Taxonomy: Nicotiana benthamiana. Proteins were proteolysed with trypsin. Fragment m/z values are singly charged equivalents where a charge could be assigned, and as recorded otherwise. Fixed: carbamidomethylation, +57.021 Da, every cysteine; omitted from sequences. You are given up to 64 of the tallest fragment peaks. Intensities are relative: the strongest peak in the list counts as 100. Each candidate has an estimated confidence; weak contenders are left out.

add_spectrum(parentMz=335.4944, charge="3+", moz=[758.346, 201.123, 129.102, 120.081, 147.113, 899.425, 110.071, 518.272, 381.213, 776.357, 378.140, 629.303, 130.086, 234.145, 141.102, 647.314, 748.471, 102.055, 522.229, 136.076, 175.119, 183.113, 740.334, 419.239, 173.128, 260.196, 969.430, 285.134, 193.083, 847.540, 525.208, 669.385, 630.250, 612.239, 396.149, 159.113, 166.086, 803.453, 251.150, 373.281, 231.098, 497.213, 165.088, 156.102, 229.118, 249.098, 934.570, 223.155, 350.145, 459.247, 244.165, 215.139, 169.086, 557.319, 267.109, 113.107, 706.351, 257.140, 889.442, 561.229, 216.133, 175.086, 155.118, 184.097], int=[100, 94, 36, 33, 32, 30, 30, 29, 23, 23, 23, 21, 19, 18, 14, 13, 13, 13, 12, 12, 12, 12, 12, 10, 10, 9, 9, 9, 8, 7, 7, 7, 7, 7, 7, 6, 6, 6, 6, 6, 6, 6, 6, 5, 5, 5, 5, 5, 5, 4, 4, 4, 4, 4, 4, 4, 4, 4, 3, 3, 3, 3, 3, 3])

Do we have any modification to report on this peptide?
No, none to report.

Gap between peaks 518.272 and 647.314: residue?
Gap: 129.042 | Match: glutamate (E) | Residue mass: 129.043

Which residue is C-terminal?
It is lysine (K).

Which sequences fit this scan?
DLEEHFSK
Confidence: 99%

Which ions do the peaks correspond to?
758.346 [y(6)-H2O]; 201.123 [a(2)]; 129.102 [y(1)-H2O]; 120.081 [F immonium]; 147.113 [y(1)]; 110.071 [H immonium]; 518.272 [y(4)]; 381.213 [y(3)]; 776.357 [y(6)]; 378.140 [internal-EEH-H2O]; 629.303 [y(5)-H2O]; 130.086 [y(1)-NH3]; 234.145 [y(2)]; 647.314 [y(5)]; 102.055 [E immonium]; 285.134 [internal-HF]; 396.149 [internal-EEH]; 229.118 [b(2)]; 249.098 [internal-EH-H2O]; 267.109 [internal-EH]; 257.140 [internal-HF-CO]; 889.442 [y(7)]; 216.133 [y(2)-H2O]

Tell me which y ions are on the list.
y1, y2, y3, y4, y5, y6 and y7.

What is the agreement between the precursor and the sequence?
Calculated m/z: 335.4943; error: +0.3 ppm.

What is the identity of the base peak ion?
The identity of the m/z 758.346 peak is y(6)-H2O: the last 6 residues (EEHFSK), charge 1+ after loss of water.